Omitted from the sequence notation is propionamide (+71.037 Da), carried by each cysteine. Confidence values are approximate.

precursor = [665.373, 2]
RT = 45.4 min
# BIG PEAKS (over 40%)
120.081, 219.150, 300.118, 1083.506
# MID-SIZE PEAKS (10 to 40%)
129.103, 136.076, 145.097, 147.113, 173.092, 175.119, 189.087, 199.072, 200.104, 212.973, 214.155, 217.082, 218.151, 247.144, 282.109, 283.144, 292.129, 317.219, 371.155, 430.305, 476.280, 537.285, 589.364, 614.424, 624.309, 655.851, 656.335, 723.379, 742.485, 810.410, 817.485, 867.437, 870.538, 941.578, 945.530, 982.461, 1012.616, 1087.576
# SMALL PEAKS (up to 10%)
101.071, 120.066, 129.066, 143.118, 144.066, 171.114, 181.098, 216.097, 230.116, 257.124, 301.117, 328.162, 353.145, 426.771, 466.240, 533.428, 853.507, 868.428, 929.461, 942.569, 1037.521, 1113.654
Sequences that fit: {"DTTAAQQALLVAK": 0.99}
Mods: none | Chemical formula: C57H100N16O20 | Matched intensity: 31% | Cleavages seen: 10 of 12 | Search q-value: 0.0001 | Species: Bos taurus
Ion assignments: b3-H2O+ (300.118) | y9+ (941.578) | y2+ (218.151) | y8+ (870.538) | b2+ (217.082) | b4-H2O+ (371.155) | y1+ (147.113) | y7+ (742.485) | a2+ (189.087) | y10+ (1012.616) | b2-H2O+ (199.072) | y4+ (430.305) | y6+ (614.424) | y1-H2O+ (129.103) | y3+ (317.219) | Q immonium (101.071) | y8-NH3+ (853.507) | int AQQ (328.162) | y11+ (1113.654)

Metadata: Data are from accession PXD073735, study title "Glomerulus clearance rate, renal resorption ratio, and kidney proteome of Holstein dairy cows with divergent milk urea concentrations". This one is from Bos taurus. Kidney cortex and medulla powder was lysed, separated by SDS-PAGE, and each lane cut into 10 slices for in-gel trypsin digestion. Peptides were run on EASY-nLC 1200 C18 nanoLC with a Q Exactive HF Orbitrap; slice data merged per animal. Experimental condition: strain: German Holstein; material: kidney cortex and medulla; medium: total mixed ration, 15% crude protein. The protein sample was treated with trypsin for digestion. Spectrometer: Q Exactive HF.